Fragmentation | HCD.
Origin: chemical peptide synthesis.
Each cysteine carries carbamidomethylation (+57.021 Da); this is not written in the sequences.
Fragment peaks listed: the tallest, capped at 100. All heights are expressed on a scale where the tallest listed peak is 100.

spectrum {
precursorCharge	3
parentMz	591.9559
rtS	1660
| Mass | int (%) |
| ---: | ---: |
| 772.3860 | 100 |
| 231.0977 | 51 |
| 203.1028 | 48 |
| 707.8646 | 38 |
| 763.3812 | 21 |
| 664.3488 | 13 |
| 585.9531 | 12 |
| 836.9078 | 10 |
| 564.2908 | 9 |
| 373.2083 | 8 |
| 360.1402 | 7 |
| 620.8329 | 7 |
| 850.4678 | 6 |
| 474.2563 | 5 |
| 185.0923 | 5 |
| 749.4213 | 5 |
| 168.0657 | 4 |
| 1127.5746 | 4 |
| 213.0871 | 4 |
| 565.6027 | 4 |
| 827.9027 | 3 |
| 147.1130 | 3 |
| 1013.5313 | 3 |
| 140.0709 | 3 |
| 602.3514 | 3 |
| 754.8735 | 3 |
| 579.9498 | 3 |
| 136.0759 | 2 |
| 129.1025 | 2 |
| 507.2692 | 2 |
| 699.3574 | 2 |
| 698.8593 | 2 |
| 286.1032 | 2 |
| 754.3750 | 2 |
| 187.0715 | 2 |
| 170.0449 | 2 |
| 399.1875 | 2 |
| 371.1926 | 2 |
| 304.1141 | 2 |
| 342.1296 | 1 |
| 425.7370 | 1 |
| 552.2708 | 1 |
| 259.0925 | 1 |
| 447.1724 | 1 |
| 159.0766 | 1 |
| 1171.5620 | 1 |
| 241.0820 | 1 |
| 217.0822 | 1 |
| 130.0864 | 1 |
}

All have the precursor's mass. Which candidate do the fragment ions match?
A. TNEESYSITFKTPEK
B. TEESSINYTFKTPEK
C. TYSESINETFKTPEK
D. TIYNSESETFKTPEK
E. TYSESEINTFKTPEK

B; TEESSINYTFKTPEK. Matched b and y ions per candidate: 8 for A, 19 for B, 8 for C, 8 for D and 8 for E.

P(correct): 0.99
Interpreted peaks:
y1-H2O	129.1025
y1-NH3	130.0864
Imm-Y	136.0759
y1	147.1130
a2	203.1028
b2-H2O	213.0871
ES internal	217.0822
b2	231.0977
EE-H2O internal	241.0820
EE internal	259.0925
ESS-H2O internal	286.1032
ESS internal	304.1141
b3-H2O	342.1296
b3	360.1402
y3	373.2083
y7²⁺	425.7370
b4	447.1724
y4	474.2563
y8²⁺	507.2692
y9²⁺	564.2908
p-H2O³⁺	585.9531
y5	602.3514
y10²⁺	620.8329
y11²⁺	664.3488
y12-H2O²⁺	698.8593
y12-NH3²⁺	699.3574
y12²⁺	707.8646
y6	749.4213
y13-H2O²⁺	763.3812
y13²⁺	772.3860
y14-H2O²⁺	827.9027
y14²⁺	836.9078
y7	850.4678
y8	1013.5313
y9	1127.5746